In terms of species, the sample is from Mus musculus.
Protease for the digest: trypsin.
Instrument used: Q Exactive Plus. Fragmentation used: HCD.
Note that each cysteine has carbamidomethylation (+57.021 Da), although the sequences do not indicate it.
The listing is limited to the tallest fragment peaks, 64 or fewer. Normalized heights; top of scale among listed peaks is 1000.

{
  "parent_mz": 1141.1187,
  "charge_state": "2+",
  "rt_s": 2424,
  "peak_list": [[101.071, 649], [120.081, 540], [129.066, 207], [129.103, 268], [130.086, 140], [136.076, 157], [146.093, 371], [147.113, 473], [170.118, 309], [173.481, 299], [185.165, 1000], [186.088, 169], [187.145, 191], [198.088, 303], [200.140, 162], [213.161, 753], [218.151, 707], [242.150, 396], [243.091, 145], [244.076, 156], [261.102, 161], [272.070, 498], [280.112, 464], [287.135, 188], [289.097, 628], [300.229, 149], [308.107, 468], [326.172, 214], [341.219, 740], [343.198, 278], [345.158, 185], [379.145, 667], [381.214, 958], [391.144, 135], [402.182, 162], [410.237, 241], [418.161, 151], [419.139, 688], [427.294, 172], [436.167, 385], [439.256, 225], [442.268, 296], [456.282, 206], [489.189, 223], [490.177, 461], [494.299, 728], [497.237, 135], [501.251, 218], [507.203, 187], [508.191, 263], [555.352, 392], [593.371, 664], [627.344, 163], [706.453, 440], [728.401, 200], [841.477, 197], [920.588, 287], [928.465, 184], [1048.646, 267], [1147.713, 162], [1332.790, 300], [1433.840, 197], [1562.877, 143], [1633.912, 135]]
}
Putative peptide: VIQCFAETGQVQK(hib)IVLYAK [very likely]
Modified residues: hydroxyisobutyrylation on K13
Molecular formula: C104H169N25O30S
Cleavages seen: 16 of 18
Precursor neutral mass: 2280.223 Da
Residues whose order the peaks leave open: V1-I2, G9-Q10
Assigned peaks: 101.071 = imm. Q, 120.081 = imm. F, 129.103 = y1-18, 130.086 = y1-17, 136.076 = imm. Y, 147.113 = y1, 185.165 = a2, 186.088 = GQ internal, 200.140 = y2-18, 213.161 = b2, 218.151 = y2, 242.150 = IQ internal, 261.102 = QC-28 internal, 280.112 = CF-28 internal, 287.135 = TGQ internal, 289.097 = QC internal, 308.107 = CF internal, 341.219 = b3, 343.198 = QK(hib) internal, 379.145 = CFA internal, 381.214 = y3, 402.182 = IQC internal, 427.294 = K(hib)IV internal, 436.167 = QCF internal, 442.268 = VQK(hib) internal, 456.282 = QK(hib)I internal, 494.299 = y4, 501.251 = b4, 507.203 = QCFA internal, 508.191 = CFAE internal, 555.352 = VQK(hib)I internal, 593.371 = y5, 706.453 = y6, 920.588 = y7, 1048.646 = y8, 1147.713 = y9, 1332.790 = y11, 1433.840 = y12, 1562.877 = y13, 1633.912 = y14